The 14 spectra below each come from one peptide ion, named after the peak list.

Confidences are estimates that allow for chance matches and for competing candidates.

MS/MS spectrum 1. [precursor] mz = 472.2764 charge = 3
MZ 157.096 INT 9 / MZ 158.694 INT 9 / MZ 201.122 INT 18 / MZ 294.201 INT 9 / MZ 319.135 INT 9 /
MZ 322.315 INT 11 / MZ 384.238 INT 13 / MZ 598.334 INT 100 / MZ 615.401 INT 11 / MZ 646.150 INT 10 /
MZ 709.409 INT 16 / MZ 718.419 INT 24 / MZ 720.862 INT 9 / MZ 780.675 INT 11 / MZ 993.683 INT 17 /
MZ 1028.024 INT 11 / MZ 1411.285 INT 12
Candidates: {"RQVVDVPSFIVR": 0.90}
Chemical formula: C64H107N19O17
Explained intensity: 46%
Backbone bonds with an ion: 3 of 11
Taxon: Caenorhabditis elegans
Assignments:
y6 718.419
b3 384.238
b5 598.334

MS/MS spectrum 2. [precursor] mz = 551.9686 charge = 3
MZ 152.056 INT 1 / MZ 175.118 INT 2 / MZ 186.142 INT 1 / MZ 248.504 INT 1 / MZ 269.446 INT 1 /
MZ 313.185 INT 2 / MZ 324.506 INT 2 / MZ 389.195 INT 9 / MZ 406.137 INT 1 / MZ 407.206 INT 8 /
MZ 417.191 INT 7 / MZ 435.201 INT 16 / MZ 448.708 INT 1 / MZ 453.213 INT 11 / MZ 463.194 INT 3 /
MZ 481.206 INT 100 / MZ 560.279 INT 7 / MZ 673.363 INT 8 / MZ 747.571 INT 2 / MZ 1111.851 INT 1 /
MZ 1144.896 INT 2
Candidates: {"ALQINIDNVLEQQR": 0.90}
Chemical formula: C70H120N22O24
Explained intensity: 10%
Backbone bonds with an ion: 4 of 13
Taxon: Caenorhabditis elegans
Assignments:
y1 175.118
y4 560.279
y5 673.363
b3 313.185

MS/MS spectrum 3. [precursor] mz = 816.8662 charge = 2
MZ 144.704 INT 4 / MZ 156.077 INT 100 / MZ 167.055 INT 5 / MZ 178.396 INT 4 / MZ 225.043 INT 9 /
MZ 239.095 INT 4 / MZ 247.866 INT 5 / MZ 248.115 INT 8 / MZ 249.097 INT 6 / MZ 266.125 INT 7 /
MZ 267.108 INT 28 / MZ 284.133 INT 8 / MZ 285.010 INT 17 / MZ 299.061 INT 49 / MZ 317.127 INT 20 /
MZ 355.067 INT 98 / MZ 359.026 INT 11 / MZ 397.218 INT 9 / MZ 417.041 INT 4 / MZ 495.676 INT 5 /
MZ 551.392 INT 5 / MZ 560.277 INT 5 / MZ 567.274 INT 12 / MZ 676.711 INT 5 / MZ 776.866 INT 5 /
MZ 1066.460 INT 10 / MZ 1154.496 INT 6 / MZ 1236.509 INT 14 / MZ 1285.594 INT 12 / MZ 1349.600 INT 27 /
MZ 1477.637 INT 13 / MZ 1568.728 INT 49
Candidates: {"VGC[+57.0215]LHGNTM[+15.9949]SYIQH": 0.90}
Chemical formula: C68H105N21O22S2
Explained intensity: 47%
Backbone bonds with an ion: 6 of 13
Taxon: Caenorhabditis elegans
Assignments:
y1 156.077
y2 284.133
y3 397.218
y4 560.277
y9 1066.460
b3 317.127
b5 567.274
b11 1236.509
b12 1349.600
b13 1477.637
y2-18 266.125
y2-17 267.108
b12-64 1285.594

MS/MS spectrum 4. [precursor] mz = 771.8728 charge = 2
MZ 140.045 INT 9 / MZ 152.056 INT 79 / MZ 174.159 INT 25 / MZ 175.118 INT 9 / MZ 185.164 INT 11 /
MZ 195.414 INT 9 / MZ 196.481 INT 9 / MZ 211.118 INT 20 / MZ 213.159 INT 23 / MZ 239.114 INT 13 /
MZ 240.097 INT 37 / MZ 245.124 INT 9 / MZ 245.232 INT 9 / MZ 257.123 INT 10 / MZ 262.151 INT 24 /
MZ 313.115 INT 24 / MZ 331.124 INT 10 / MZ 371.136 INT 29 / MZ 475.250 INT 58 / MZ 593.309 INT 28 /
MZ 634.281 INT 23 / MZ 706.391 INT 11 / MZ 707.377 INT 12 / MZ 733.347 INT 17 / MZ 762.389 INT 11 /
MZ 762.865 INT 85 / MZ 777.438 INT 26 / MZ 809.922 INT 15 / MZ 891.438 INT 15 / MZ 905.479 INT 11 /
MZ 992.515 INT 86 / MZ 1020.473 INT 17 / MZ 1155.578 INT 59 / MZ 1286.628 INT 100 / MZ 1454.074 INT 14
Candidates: {"QQMYSQALSIMSR": 0.99}
Chemical formula: C64H107N19O21S2
Explained intensity: 57%
Backbone bonds with an ion: 9 of 12
Taxon: Caenorhabditis elegans
Assignments:
y1 175.118
y2 262.151
y5 593.309
y6 706.391
y7 777.438
y8 905.479
y9 992.515
y10 1155.578
y11 1286.628
b2 257.123
y2-17 245.124
b2-18 239.114
b2-17 240.097
b3-17 371.136
precursor-18(2+) 762.865

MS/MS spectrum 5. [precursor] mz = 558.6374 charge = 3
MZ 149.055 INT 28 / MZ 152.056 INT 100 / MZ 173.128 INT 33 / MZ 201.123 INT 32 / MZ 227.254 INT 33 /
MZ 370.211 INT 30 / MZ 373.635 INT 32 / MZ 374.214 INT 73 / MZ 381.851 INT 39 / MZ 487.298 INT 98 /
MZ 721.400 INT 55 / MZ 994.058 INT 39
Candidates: {"QLQQVLDQYALAQR": 0.90}
Chemical formula: C73H120N22O23
Explained intensity: 43%
Backbone bonds with an ion: 4 of 13
Taxon: Caenorhabditis elegans
Assignments:
y3 374.214
y4 487.298
y6 721.400
b3 370.211

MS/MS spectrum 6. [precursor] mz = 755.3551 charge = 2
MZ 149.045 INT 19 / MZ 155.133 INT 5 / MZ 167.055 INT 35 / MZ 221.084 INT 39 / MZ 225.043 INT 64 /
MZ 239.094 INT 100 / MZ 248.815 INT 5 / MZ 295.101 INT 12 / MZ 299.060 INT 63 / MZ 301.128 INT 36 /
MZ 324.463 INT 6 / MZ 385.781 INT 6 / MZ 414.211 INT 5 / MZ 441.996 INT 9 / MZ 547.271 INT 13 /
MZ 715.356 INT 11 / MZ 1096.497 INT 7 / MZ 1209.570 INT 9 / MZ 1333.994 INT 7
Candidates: {"YHIEIC[+57.0215]FPSSEK": 0.90}
Chemical formula: C68H100N16O21S
Explained intensity: 16%
Backbone bonds with an ion: 3 of 11
Taxon: Caenorhabditis elegans
Assignments:
y5 547.271
y9 1096.497
y10 1209.570
b2 301.128
b3 414.211

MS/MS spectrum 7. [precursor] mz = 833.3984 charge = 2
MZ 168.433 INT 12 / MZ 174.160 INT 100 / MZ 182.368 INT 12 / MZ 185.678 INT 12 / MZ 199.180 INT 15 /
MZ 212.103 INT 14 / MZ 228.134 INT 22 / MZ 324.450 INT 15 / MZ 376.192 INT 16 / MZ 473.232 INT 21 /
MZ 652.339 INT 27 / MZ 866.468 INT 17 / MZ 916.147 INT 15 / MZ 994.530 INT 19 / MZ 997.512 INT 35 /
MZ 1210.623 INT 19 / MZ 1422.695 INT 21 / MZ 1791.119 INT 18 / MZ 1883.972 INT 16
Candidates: {"ENPDNVMTLLYSNR": 0.90}
Chemical formula: C70H112N20O25S
Explained intensity: 32%
Backbone bonds with an ion: 6 of 13
Taxon: Caenorhabditis elegans
Assignments:
y3 376.192
y5 652.339
y7 866.468
y8 997.512
y10 1210.623
y12 1422.695

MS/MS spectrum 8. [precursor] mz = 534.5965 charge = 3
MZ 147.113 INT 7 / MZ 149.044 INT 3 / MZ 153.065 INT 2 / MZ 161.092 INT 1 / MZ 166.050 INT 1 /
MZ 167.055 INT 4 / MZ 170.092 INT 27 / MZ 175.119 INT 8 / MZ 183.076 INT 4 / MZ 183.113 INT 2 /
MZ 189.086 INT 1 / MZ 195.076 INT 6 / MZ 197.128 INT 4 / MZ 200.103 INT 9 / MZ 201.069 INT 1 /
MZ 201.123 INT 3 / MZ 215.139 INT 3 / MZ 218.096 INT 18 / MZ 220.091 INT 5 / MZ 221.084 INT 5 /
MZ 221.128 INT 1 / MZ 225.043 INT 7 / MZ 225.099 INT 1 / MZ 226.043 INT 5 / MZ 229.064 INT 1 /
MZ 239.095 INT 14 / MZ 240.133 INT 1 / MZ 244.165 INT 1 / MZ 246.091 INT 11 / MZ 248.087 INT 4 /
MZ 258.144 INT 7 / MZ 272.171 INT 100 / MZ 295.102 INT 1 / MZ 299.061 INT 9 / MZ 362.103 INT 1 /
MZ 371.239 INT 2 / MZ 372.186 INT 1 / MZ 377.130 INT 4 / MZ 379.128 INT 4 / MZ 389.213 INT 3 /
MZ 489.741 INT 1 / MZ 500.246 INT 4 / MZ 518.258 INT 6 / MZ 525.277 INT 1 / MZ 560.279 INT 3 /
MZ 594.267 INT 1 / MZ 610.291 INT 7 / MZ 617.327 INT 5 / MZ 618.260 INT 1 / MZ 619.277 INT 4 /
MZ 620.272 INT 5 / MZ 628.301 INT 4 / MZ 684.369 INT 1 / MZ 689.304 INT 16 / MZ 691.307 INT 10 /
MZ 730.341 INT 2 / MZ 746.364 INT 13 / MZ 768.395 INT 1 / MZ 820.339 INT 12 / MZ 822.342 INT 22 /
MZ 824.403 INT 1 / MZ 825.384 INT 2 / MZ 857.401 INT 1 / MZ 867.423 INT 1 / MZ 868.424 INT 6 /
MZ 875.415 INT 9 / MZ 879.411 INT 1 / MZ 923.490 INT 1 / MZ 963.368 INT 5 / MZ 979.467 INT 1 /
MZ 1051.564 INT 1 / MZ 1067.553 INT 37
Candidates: {"QAAATGQVEEVENQK": 0.99}
Chemical formula: C65H108N20O27
Explained intensity: 16%
Backbone bonds with an ion: 9 of 14
Taxon: Caenorhabditis elegans
Assignments:
y1 147.113
y3 389.213
y4 518.258
y5 617.327
y6 746.364
y7 875.415
b2 200.103
b6 500.246
b7 628.301
y2-17 258.144
y3-17 372.186
y7-18 857.401
b2-17 183.076
b7-18 610.291

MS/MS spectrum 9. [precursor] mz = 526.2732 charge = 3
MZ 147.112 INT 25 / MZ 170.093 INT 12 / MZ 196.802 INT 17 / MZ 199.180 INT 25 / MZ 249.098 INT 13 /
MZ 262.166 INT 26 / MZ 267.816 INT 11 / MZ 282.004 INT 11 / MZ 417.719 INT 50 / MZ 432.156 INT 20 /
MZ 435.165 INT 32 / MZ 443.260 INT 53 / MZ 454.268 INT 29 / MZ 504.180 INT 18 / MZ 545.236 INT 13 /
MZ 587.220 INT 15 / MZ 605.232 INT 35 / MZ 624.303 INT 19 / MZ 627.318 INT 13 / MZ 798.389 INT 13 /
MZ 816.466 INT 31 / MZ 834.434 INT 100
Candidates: {"NMADIVVPQEYGIK": 0.90}
Chemical formula: C70H113N17O22S
Explained intensity: 36%
Backbone bonds with an ion: 4 of 13
Taxon: Caenorhabditis elegans
Assignments:
y1 147.112
y7 834.434
y7(2+) 417.719
b4 432.156
b5 545.236

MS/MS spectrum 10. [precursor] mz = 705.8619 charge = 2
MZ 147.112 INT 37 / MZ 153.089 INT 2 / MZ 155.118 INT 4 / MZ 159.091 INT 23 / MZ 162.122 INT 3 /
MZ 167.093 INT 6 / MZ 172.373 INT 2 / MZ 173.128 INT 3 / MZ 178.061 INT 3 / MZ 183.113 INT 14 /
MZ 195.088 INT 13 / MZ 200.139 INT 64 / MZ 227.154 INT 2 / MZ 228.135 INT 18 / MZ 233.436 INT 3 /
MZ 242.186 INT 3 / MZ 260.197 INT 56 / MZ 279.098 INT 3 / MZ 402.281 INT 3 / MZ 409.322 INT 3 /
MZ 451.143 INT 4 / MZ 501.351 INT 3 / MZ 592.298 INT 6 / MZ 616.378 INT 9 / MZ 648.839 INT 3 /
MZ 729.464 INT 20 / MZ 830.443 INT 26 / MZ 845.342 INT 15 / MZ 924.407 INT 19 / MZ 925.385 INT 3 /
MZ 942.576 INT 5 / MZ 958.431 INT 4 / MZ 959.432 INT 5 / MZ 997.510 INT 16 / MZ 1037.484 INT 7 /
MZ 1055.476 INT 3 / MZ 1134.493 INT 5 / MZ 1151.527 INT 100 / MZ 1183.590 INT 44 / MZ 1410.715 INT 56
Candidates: {"NLWGDRFFDLK": 0.99}
Chemical formula: C67H95N17O17
Explained intensity: 70%
Backbone bonds with an ion: 5 of 10
Taxon: Caenorhabditis elegans
Assignments:
y1 147.112
y2 260.197
y8 997.510
y9 1183.590
y9(2+) 592.298
y10(2+) 648.839
b2 228.135
b9 1151.527
y2-18 242.186
b9-17 1134.493
a2 200.139
precursor 1410.715
Imm-W 159.091

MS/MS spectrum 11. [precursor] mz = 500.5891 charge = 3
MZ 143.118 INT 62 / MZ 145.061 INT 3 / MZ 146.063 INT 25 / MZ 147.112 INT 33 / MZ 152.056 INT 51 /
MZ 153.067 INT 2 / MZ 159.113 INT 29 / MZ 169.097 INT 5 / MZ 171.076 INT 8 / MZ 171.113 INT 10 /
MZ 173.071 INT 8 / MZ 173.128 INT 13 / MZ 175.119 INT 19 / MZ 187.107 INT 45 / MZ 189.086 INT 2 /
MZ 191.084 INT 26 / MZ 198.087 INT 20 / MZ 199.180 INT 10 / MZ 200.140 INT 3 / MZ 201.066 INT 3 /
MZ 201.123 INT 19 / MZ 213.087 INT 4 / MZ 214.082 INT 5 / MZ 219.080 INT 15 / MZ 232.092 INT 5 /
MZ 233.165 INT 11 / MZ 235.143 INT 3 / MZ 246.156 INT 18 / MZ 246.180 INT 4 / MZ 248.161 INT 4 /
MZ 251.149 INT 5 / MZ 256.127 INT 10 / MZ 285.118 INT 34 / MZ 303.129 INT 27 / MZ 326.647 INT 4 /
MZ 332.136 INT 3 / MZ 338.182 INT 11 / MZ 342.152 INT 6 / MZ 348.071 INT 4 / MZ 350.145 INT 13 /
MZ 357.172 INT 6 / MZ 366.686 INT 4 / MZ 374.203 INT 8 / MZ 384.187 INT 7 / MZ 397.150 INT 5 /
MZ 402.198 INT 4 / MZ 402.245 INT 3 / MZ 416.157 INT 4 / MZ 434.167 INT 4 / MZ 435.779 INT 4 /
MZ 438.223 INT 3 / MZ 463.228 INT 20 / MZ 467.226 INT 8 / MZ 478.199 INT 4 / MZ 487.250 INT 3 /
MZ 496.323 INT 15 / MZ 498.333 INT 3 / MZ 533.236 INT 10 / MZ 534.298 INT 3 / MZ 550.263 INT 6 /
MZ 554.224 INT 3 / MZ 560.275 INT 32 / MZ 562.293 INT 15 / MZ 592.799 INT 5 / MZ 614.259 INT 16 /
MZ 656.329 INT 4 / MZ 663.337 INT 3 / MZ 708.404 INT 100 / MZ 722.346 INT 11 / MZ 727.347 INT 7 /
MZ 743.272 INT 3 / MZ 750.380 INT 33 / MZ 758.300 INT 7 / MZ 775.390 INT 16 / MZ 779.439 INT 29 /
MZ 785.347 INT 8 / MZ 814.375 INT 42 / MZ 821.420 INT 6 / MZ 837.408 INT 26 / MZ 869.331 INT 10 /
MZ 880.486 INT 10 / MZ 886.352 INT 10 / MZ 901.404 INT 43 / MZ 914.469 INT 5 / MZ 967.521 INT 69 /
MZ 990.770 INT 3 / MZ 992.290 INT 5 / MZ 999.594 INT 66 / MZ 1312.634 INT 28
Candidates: {"MSGSAVSTAPDHLVK": 0.99}
Chemical formula: C63H106N18O22S
Explained intensity: 33%
Backbone bonds with an ion: 9 of 14
Taxon: Caenorhabditis elegans
Assignments:
y1 147.112
y2 246.180
y4 496.323
y6 708.404
y7 779.439
y8 880.486
y9 967.521
b2 219.080
b5 434.167
b6 533.236
b2-18 201.066
b5-18 416.157
a2 191.084
precursor(2+) 750.380
int(SGS-18) 214.082
int(SGS) 232.092
int(SGSA) 303.129
int(PDH) 350.145
int(PDHL) 463.228
int(PDHLV) 562.293

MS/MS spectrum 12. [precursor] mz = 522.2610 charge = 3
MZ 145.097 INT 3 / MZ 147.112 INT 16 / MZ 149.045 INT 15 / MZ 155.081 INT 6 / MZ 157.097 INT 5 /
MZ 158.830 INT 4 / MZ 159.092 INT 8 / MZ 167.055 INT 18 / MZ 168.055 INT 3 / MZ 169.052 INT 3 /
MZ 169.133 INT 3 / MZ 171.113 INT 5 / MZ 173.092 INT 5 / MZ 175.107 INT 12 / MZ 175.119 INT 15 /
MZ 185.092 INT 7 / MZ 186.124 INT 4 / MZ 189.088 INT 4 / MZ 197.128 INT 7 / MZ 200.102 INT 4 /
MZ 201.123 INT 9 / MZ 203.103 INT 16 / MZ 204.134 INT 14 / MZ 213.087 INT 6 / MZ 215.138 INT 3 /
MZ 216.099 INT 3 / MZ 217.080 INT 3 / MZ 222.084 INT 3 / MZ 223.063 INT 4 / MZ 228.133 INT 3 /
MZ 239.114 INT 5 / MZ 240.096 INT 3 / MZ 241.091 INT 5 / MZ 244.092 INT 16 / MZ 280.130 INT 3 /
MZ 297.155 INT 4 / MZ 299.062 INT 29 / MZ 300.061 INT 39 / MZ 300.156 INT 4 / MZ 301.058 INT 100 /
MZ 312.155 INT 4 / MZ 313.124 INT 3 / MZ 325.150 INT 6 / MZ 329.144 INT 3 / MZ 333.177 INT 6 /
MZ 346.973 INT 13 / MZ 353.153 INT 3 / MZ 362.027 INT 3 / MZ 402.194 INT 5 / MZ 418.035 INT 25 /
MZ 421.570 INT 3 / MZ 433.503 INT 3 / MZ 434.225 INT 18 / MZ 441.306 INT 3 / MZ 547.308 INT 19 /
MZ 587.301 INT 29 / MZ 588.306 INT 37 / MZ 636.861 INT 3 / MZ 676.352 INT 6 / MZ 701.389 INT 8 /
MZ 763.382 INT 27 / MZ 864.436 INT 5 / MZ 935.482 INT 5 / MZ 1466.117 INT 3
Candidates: {"TTAGAVEATSEITEGK": 0.99}
Chemical formula: C64H109N17O28
Explained intensity: 25%
Backbone bonds with an ion: 10 of 15
Taxon: Caenorhabditis elegans
Assignments:
y1 147.112
y2 204.134
y3 333.177
y4 434.225
y5 547.308
y6 676.352
y7 763.382
y8 864.436
b2 203.103
b5 402.194
y2-18 186.124
b2-18 185.092
a2 175.107
int(AGA) 200.102
int(GAV) 228.133
int(AVE) 300.156

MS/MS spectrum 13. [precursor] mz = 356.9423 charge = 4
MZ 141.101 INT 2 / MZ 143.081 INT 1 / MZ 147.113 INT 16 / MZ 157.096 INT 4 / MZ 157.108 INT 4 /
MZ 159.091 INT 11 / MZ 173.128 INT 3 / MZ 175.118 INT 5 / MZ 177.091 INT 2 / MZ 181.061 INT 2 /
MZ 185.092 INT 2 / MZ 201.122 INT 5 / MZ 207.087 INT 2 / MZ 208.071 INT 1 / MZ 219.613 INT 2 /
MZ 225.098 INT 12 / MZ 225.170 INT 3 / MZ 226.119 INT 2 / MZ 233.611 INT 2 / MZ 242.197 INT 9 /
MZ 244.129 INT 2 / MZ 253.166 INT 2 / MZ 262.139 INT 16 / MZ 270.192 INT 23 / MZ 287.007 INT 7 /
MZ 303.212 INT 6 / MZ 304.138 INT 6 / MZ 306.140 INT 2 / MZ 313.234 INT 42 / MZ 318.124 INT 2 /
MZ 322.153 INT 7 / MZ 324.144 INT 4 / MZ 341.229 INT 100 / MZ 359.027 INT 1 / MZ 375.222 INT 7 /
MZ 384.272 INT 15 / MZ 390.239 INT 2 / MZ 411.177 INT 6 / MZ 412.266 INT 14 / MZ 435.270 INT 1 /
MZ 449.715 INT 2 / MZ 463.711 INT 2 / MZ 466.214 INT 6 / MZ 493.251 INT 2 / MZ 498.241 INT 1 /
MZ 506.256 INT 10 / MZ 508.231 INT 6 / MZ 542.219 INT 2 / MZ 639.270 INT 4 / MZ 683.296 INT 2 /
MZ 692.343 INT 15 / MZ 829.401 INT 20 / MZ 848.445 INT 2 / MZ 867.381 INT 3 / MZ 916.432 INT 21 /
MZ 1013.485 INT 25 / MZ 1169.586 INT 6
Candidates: {"RLAAPSHWMLDK": 0.99}
Chemical formula: C64H101N19O16S
Explained intensity: 82%
Backbone bonds with an ion: 9 of 11
Taxon: Caenorhabditis elegans
Assignments:
y1 147.113
y2 262.139
y3 375.222
y5 692.343
y6 829.401
y7 916.432
y8 1013.485
b2 270.192
b3 341.229
b4 412.266
y2-18 244.129
y7-18(2+) 449.715
y8-18(2+) 498.241
b2-17 253.166
a2 242.197
a3 313.234
a4 384.272
int(AA) 143.081
int(PS-28) 157.096
int(PS) 185.092
int(SH-18) 207.087
int(SH) 225.098
int(PSH-18) 304.138
int(WM) 318.124
int(PSH) 322.153
int(HW) 324.144
int(SHW) 411.177
int(PSHW) 508.231
int(SHWM) 542.219
int(PSHWM) 639.270
Imm-W 159.091

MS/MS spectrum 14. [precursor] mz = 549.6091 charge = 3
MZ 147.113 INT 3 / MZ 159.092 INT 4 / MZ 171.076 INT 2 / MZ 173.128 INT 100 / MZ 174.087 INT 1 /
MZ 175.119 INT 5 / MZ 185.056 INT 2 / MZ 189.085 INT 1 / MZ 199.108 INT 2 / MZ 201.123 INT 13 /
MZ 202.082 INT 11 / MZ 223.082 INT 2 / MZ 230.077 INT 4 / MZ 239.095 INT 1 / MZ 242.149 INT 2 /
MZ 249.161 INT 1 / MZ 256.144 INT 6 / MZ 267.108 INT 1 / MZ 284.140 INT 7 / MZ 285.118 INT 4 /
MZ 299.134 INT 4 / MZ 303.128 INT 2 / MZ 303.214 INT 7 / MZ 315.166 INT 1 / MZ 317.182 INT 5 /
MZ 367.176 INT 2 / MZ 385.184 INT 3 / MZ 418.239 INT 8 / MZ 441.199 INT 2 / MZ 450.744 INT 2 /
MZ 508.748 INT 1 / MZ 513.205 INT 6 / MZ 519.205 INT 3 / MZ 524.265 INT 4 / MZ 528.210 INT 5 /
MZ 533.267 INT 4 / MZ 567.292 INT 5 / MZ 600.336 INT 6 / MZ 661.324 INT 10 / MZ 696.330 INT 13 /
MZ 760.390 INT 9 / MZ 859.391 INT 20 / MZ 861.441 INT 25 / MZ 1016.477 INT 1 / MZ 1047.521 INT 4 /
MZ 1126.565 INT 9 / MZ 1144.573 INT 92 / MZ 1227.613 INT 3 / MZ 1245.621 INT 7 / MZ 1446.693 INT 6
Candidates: {"TVNSTPWTVQDDRK": 0.99}
Chemical formula: C70H111N21O25
Explained intensity: 80%
Backbone bonds with an ion: 12 of 13
Taxon: Caenorhabditis elegans
Assignments:
y1 147.113
y2 303.214
y3 418.239
y4 533.267
y5 661.324
y6 760.390
y7 861.441
y8 1047.521
y8(2+) 524.265
y9 1144.573
y10 1245.621
y12 1446.693
b2 201.123
b3 315.166
y9-18 1126.565
y10-18 1227.613
a2 173.128
int(ST-18) 171.076
int(NS-28) 174.087
int(ST) 189.085
int(TP) 199.108
int(NS) 202.082
int(PW-28) 256.144
int(PW) 284.140
int(NST-18) 285.118
int(NST) 303.128
int(TPW-18) 367.176
int(TPW) 385.184
Imm-W 159.092

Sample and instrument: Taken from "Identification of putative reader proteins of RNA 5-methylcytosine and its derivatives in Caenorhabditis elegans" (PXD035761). Species of origin: Caenorhabditis elegans. Cleaved with trypsin. Which instrument? Q Exactive. Peaks come from MaxQuant's processed lists, in which most multiply charged fragments are given as 1+.